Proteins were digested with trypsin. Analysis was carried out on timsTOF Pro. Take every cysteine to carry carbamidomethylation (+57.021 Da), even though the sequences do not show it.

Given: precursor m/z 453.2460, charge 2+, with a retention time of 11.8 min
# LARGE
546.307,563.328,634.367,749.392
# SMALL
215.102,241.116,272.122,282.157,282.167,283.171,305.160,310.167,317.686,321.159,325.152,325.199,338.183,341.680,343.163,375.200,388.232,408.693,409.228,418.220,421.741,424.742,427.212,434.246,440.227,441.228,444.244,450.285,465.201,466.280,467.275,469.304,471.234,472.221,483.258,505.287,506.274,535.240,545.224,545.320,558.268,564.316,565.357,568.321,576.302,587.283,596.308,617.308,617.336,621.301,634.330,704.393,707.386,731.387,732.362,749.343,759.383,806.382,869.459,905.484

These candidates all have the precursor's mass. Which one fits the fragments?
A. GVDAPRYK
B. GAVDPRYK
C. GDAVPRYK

Pick A, GVDAPRYK. For the b and y ions, the match counts are 12 for A, 7 for B and 7 for C.

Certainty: 99%
Explained peaks: 466.280 is y_3; 563.328 is y_4; 282.167 is y_4^2; 634.367 is y_5; 317.686 is y_5^2; 749.392 is y_6; 375.200 is y_6^2; 424.742 is y_7^2; 272.122 is b_3; 343.163 is b_4; 596.308 is b_6; 759.383 is b_7; 545.320 is y_4-H2O; 546.307 is y_4-NH3; 617.336 is y_5-NH3; 731.387 is y_6-H2O; 732.362 is y_6-NH3; 325.152 is b_4-H2O; 568.321 is a_6; 444.244 is parent-H2O^2; 905.484 is parent; 215.102 is int. VD; 325.199 is int. APR; 440.227 is int. DAPR